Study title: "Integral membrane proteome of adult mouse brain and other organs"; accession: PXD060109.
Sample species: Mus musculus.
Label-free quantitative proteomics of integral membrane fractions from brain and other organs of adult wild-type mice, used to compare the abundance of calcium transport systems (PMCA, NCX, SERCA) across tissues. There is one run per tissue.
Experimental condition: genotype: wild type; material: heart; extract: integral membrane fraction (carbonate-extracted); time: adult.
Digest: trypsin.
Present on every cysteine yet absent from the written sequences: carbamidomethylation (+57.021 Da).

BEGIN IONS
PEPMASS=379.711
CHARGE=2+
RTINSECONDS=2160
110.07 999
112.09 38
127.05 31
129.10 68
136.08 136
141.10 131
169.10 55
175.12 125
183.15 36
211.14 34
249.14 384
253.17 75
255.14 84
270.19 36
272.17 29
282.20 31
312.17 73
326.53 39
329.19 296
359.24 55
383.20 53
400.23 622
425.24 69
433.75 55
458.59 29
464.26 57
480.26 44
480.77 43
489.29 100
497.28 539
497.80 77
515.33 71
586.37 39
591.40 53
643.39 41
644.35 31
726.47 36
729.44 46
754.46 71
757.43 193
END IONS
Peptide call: GDAGVALR
Posterior probability: 0.90
Formula: C31H55N11O11
Intensity explained: 7%
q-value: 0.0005
Protein: Tripartite motif-containing protein 72 (Trim72, Q1XH17)
Residues: 199-206
Precursor neutral mass: 757.407 Da
Peak identities: y1+ 175.12 | y5+ 515.33 | y3+ 359.24 | y6+ 586.37 | immonium R-NH3 112.09 | y2-H2O+ 270.19